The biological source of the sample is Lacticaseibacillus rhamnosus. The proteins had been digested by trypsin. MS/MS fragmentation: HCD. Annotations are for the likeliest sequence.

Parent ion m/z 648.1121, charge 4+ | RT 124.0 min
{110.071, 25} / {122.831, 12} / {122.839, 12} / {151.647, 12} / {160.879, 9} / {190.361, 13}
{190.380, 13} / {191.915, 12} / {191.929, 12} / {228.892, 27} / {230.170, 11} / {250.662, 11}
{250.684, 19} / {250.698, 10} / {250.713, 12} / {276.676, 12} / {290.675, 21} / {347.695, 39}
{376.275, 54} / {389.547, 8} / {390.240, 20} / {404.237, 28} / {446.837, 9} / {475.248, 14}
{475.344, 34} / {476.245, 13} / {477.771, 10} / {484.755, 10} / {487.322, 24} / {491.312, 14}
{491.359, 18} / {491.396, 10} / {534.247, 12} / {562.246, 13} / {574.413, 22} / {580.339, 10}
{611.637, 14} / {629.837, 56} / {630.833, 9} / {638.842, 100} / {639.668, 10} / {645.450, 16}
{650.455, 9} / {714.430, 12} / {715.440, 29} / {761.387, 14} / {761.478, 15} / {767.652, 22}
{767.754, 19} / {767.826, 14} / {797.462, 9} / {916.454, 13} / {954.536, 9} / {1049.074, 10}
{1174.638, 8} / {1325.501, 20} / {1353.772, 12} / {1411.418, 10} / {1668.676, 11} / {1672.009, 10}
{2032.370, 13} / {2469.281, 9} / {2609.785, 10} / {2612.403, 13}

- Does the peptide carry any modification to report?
  Yes. To report: a TMT 6/10/11-plex tag on the N-terminus and a TMT 6/10/11-plex tag on K20.

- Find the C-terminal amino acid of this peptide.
  Lysine, i.e. K.

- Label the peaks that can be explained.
  y1 376.275, y2 475.344, y3 574.413, y4 645.450, b4 580.339, b4++ 290.675, b5++ 347.695, b6++ 404.237, b7 954.536, b7++ 477.771, b15++ 916.454, Imm-H 110.071, tag ion 230.170

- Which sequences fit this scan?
  (+229.16)-VGGHNLFPNLHDEDGLAVVK(+229.16)
How sure: 99%
Runners-up: none in contention

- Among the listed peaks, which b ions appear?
  b4, b5, b6, b7 and b15.

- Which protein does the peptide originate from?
  Aldo/keto reductase (HWN39_07225, A0A7Y7QFT0), residues 24 to 43 (other genes whose proteins hold it: 3).

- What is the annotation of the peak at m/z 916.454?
  The signal at m/z 916.454 corresponds to b15++, namely the first 15 residues (VGGHNLFPNLHDEDG), charge 2+.